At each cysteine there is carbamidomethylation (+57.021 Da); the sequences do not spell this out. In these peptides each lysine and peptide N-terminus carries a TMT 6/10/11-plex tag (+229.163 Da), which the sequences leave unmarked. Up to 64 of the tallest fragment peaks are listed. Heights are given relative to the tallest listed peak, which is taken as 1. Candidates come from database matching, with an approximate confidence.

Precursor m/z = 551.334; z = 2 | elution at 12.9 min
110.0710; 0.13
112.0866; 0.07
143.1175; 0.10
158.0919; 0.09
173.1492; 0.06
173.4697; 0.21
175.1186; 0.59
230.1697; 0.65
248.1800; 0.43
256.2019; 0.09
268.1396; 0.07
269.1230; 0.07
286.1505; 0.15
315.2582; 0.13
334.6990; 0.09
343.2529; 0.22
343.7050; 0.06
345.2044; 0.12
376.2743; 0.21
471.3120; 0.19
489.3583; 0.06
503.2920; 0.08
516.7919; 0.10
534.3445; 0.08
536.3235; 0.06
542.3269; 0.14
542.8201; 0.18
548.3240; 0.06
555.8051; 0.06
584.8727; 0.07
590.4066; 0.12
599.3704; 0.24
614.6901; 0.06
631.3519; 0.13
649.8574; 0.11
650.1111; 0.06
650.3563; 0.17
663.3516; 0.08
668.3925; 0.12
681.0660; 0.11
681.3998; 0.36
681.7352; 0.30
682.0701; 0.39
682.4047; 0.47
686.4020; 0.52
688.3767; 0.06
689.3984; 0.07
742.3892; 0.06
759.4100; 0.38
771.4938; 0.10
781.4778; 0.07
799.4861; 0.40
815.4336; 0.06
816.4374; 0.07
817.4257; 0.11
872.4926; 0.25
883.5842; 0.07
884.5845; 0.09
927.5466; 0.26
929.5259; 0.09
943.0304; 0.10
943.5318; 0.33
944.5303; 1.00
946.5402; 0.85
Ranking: {"LQQSLQR": "99%"}
Modified residues: only the fixed ones
Elemental formula: C44[13C]4H85N14[15N]O14
Backbone bonds with an ion: 6 of 6
Source protein: Uncharacterized protein (CTHT_0013540, G0S1G7)
Taxon: Chaetomium thermophilum
Precursor neutral mass: 1100.653 Da
Ion assignments:
110.0710; 0.13 "?"
112.0866; 0.07 "immonium R-NH3"
143.1175; 0.10 "?"
158.0919; 0.09 "y1-NH3"
173.1492; 0.06 "?"
173.4697; 0.21 "?"
175.1186; 0.59 "y1"
230.1697; 0.65 "tag ion"
248.1800; 0.43 "?"
256.2019; 0.09 "?"
268.1396; 0.07 "?"
269.1230; 0.07 "?"
286.1505; 0.15 "y2-NH3"
315.2582; 0.13 "a1"
334.6990; 0.09 "?"
343.2529; 0.22 "b1"
343.7050; 0.06 "?"
345.2044; 0.12 "?"
376.2743; 0.21 "?"
471.3120; 0.19 "b2"
489.3583; 0.06 "?"
503.2920; 0.08 "y4"
516.7919; 0.10 "?"
534.3445; 0.08 "?"
536.3235; 0.06 "?"
542.3269; 0.14 "p-H2O²⁺"
542.8201; 0.18 "p-NH3²⁺"
548.3240; 0.06 "?"
555.8051; 0.06 "?"
584.8727; 0.07 "?"
590.4066; 0.12 "?"
599.3704; 0.24 "b3"
614.6901; 0.06 "?"
631.3519; 0.13 "y5"
649.8574; 0.11 "?"
650.1111; 0.06 "?"
650.3563; 0.17 "?"
663.3516; 0.08 "?"
668.3925; 0.12 "b4-H2O"
681.0660; 0.11 "?"
681.3998; 0.36 "?"
681.7352; 0.30 "?"
682.0701; 0.39 "?"
682.4047; 0.47 "?"
686.4020; 0.52 "b4"
688.3767; 0.06 "?"
689.3984; 0.07 "?"
742.3892; 0.06 "y6-NH3"
759.4100; 0.38 "y6"
771.4938; 0.10 "a5"
781.4778; 0.07 "b5-H2O"
799.4861; 0.40 "b5"
815.4336; 0.06 "?"
816.4374; 0.07 "?"
817.4257; 0.11 "?"
872.4926; 0.25 "?"
883.5842; 0.07 "?"
884.5845; 0.09 "?"
927.5466; 0.26 "b6"
929.5259; 0.09 "?"
943.0304; 0.10 "?"
943.5318; 0.33 "?"
944.5303; 1.00 "?"
946.5402; 0.85 "?"

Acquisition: This one is from Thermochaetoides thermophila. Sample details: strain: CGMCC 3.17990; material: mycelium; medium: CCM medium; time: 3 days growth; temperature: 30, 50 and 55 °C mixed in one TMT set; fraction: 3. Protease for the digest: trypsin. Instrument: Q Exactive Plus, HCD.